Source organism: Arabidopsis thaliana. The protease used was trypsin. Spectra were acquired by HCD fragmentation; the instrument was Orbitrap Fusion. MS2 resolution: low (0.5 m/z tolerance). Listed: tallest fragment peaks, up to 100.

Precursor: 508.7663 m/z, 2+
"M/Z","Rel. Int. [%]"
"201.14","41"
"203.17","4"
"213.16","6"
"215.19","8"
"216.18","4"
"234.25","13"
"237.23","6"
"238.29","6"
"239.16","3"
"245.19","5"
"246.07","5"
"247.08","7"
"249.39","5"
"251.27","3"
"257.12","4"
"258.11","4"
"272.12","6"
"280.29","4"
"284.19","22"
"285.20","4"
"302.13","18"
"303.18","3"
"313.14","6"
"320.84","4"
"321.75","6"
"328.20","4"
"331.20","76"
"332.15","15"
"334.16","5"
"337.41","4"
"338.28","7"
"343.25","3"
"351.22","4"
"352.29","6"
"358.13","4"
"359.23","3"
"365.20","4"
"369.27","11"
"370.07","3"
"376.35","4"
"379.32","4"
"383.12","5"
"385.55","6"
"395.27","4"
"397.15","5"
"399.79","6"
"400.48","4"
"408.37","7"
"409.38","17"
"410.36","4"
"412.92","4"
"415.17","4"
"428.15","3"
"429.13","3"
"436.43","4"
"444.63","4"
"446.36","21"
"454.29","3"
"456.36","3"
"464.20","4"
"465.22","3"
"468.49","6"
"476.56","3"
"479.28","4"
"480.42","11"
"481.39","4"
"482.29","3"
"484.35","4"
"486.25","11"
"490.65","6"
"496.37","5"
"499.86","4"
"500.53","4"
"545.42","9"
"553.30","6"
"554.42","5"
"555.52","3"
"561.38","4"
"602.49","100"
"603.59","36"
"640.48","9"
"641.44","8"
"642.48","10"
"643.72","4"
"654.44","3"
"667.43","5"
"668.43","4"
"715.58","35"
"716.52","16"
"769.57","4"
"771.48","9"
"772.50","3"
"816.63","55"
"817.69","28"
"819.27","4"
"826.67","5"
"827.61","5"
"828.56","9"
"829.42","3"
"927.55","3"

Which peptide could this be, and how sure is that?
AETLGVDPSK (firm, 99%)

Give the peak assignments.
234.25 -> y2, 331.20 -> y3, 446.36 -> y4, 545.42 -> y5, 602.49 -> y6, 715.58 -> y7, 816.63 -> y8, 201.14 -> b2, 302.13 -> b3, 927.55 -> y9-H2O, 284.19 -> b3-H2O, 603.59 -> y6 M+1, 716.52 -> y7 M+1, 817.69 -> y8 M+1

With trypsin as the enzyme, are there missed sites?
No, none.

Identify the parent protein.
CBBY-like protein (CBBY, Q94K71), residues 243 to 252; number of other genes with the same peptide: 4.